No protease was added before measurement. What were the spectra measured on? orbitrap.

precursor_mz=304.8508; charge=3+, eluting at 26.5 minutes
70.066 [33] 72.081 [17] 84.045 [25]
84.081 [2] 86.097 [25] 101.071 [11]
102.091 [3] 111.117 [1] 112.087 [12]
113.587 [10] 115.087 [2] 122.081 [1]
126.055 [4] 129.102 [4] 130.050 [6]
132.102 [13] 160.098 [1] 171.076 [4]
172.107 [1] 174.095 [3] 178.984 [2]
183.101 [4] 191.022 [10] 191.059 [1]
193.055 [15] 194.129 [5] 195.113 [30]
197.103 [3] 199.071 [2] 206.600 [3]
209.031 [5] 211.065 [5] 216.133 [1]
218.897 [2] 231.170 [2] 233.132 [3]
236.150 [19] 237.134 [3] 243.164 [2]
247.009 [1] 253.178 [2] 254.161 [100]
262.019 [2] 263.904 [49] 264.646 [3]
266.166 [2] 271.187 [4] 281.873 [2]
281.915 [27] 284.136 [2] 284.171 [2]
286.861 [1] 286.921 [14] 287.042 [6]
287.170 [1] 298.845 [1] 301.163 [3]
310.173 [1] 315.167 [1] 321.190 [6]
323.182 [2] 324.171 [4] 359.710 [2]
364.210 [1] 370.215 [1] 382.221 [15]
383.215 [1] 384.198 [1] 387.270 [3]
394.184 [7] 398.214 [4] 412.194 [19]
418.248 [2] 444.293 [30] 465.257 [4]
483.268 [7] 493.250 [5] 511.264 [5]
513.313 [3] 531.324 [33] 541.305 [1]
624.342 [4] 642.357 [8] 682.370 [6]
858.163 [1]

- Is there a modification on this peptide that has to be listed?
  Negative.

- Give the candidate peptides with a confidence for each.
  RPQSGRVL, 0.99

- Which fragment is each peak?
  254.161 is b2 | 531.324 is y5 | 70.066 is Imm-P | 444.293 is y4 | 86.097 is Imm-L/I | 84.045 is Imm-Q-NH3 | 236.150 is b2-H2O | 72.081 is Imm-V | 382.221 is b3 | 132.102 is y1 | 112.087 is Imm-R-NH3 | 101.071 is Imm-Q | 642.357 is y6-NH3 | 321.190 is y6-H2O^2 | 682.370 is b6 | 183.101 is b3-NH3^2 | 301.163 is internal-SGR | 513.313 is y5-H2O | 387.270 is y3 | 237.134 is b2-NH3 | 231.170 is y2 | 266.166 is y5^2 | 364.210 is b3-H2O | 298.845 is parent-H2O^3

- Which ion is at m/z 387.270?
  Ion y3 is the peak at m/z 387.270: the last 3 residues (RVL), charge 1+.

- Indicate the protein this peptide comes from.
  5-hydroxymethyl-dUMP N-hydrolase (DNPH1, O43598), residues 120 to 127.